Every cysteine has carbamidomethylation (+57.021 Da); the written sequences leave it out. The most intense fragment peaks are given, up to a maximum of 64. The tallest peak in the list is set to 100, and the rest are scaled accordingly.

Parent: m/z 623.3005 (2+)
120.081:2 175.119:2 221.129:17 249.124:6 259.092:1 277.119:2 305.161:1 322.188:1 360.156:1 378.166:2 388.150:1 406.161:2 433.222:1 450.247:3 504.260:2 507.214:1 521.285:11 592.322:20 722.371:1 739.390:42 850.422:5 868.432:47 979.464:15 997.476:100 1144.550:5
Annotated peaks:
120.081  imm F
175.119  y1
221.129  a2
249.124  b2
259.092  int EE
277.119  int FE
305.161  y2-NH3
322.188  y2
360.156  b3-H2O
378.166  b3
388.150  int FEE-H2O
406.161  int FEE
433.222  y3-NH3
450.247  y3
504.260  y4-NH3
507.214  b4
521.285  y4
592.322  y5
739.390  y6
850.422  y7-H2O
868.432  y7
979.464  y8-H2O
997.476  y8
1144.550  y9
Best hit: TFEEFAAQFR
Certainty: 0.99
Alternatives: -
Modified residues: none
Formula: C58H80N14O17
Theoretical neutral mass: 1244.5826 Da
Bonds covered: 9 of 9
Protein: Myosin-D (Q9XYF6)

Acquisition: The study's record names Homo sapiens and Toxoplasma gondii RH. Recorded for this sample: strain: RH AP2XII-1 mAID / AP2XI-2 mAID; material: infected human foreskin fibroblast cells; genotype: AP2XII-1 and AP2XI-2 conditional double knockdown (auxin-inducible degron); treatment: indole-3-acetic acid (AP2 depletion); time: 48 h; medium: DMEM with 10% fetal bovine serum. Protease: trypsin. Which instrument? Q Exactive HF.